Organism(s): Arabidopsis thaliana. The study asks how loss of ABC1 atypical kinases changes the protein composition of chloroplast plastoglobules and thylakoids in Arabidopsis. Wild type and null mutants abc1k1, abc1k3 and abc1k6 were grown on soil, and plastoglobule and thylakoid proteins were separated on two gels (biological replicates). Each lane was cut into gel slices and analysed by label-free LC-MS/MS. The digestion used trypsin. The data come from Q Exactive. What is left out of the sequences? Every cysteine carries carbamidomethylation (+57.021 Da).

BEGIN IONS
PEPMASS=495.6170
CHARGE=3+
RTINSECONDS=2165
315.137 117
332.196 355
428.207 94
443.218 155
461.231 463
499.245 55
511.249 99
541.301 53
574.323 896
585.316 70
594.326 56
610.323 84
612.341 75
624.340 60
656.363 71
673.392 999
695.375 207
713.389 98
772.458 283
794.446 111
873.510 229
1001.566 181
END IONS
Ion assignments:
y3+ 332.196
y4+ 461.231
b6+ 541.301
y5+ 574.323
y12-H2O++ 585.316
y12++ 594.326
b7+ 612.341
y6-NH3+ 656.363
y6+ 673.392
b8-H2O+ 695.375
b8+ 713.389
y7+ 772.458
b9-H2O+ 794.446
y8+ 873.510
y10+ 1001.566
Peptide call: ALLGEGATVVLEGQK - 99%
Formula: C65H113N17O22 | Cleavages seen: 9 of 14 | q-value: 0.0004